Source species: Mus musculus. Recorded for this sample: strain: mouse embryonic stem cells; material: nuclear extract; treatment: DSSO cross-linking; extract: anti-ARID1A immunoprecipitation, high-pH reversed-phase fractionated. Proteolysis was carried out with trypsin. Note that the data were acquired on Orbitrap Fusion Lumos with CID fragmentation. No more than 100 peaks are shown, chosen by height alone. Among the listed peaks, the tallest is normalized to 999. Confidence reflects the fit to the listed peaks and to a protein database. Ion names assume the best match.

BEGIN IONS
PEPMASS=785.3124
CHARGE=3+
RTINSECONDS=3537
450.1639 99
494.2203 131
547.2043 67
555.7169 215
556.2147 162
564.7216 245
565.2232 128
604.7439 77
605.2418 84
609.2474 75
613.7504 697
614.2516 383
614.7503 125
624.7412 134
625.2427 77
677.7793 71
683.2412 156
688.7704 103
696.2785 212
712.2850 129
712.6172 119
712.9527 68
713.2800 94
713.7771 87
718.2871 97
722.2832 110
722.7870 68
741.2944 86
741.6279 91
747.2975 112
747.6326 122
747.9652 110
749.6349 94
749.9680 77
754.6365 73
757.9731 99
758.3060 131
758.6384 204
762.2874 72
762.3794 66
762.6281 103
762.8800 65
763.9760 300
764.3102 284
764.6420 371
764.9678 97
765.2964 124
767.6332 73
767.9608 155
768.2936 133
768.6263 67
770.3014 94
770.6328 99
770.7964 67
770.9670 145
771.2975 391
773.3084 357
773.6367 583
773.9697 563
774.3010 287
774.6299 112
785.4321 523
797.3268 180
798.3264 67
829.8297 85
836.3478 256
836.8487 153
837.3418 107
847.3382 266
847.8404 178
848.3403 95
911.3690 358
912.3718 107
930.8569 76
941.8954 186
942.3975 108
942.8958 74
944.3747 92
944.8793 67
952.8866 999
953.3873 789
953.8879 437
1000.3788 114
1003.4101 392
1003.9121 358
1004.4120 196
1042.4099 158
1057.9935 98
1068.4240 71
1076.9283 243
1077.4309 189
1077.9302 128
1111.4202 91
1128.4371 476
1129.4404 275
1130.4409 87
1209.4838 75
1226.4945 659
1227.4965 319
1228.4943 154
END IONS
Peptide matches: unidentified
Neutral mass: 2352.915 Da